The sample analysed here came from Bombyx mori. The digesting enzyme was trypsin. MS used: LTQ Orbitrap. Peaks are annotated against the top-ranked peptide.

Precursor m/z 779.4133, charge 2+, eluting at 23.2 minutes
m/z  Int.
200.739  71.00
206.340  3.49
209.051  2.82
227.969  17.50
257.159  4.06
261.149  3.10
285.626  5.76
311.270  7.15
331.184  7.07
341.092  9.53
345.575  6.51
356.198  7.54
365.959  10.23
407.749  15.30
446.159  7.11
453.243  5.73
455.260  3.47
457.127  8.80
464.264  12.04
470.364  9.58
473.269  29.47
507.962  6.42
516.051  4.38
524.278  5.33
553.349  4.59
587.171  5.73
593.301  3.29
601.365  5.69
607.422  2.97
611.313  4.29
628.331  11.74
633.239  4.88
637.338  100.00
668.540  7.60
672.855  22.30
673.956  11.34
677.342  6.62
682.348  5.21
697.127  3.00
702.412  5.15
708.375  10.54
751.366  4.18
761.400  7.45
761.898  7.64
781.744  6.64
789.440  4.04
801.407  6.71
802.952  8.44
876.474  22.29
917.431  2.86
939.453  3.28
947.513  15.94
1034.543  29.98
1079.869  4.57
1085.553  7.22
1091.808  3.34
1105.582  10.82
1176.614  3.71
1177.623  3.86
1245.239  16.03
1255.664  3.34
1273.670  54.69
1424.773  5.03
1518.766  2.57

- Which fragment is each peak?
  y5 at 473.27, y6 at 601.37, y7 at 702.41, y8 at 789.44, y9 at 876.47, y10 at 947.51, y11 at 1034.54, y12 at 1105.58, y13 at 1176.61, y14 at 1273.67, y14²⁺ at 637.34, y15²⁺ at 672.86, y16²⁺ at 708.38, b6 at 453.24, b7 at 524.28, b8 at 611.31, b9 at 682.35, b13 at 1085.55, y5-H2O at 455.26, y14-H2O at 1255.66, y14-H2O²⁺ at 628.33, b8-H2O at 593.30, b10-H2O at 751.37, b12-H2O at 939.45, y13+i at 1177.62

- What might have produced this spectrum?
  AAAAPAASASSTKPASAK - 99%

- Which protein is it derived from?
  Ribosomal protein L23A (RpL23A, Q5UAR5), residues 34 to 51.

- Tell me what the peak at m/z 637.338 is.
  Ion y14²⁺ is the peak at m/z 637.338: the last 14 residues (PAASASSTKPASAK), charge 2+.